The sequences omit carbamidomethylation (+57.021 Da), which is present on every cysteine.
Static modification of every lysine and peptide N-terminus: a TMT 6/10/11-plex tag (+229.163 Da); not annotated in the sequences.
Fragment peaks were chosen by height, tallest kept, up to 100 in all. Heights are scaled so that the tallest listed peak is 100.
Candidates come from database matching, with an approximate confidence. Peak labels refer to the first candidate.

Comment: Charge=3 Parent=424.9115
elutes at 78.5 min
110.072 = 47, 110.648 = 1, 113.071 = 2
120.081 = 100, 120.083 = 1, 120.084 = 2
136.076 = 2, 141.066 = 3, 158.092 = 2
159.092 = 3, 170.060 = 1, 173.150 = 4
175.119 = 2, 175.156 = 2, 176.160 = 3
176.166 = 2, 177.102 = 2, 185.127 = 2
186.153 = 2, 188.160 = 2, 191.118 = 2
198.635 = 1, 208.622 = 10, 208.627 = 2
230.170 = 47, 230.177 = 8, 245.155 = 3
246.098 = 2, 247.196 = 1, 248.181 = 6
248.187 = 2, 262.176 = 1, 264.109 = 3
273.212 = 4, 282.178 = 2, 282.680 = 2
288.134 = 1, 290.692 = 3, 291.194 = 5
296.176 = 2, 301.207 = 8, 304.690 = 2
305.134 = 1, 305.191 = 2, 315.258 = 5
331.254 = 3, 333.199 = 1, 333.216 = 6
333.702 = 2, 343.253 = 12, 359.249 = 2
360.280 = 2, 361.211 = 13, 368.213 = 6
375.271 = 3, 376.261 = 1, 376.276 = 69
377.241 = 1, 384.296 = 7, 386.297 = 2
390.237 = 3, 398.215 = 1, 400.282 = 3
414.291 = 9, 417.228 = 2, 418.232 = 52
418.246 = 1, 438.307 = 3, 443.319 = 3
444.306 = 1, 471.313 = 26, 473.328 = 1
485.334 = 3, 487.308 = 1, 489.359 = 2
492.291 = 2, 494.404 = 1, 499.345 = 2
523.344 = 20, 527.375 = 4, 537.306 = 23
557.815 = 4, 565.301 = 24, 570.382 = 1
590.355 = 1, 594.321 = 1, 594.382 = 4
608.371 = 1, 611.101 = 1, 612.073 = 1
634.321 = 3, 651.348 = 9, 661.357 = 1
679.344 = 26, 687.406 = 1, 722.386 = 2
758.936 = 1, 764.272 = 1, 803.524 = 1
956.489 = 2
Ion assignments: 376.28 is y1 | 523.34 is y2 | 262.18 is y2++ | 594.38 is y3 | 361.21 is b1 | 418.23 is b2 | 565.30 is b3 | 679.34 is b4 | 359.25 is y1-NH3 | 333.22 is a1 | 390.24 is a2 | 537.31 is a3 | 651.35 is a4 | 120.08 is immonium F | 230.17 is cleaved tag
Peptide call: MGFNAFK
Match probability: 95%
Chemical formula: C54[13C]8H95N11[15N]2O13S; Backbone bonds with an ion: 6 of 6; Organism: Homo sapiens; Precursor neutral mass: 1271.713 Da

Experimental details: organism=Homo sapiens. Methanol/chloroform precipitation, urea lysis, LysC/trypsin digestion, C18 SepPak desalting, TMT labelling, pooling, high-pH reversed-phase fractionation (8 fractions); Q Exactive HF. Experimental condition: run type: fraction series; material: cells; fraction: 8. Enzyme used for proteolysis: trypsin. The spectra come from Q Exactive HF, and fragmentation was by HCD.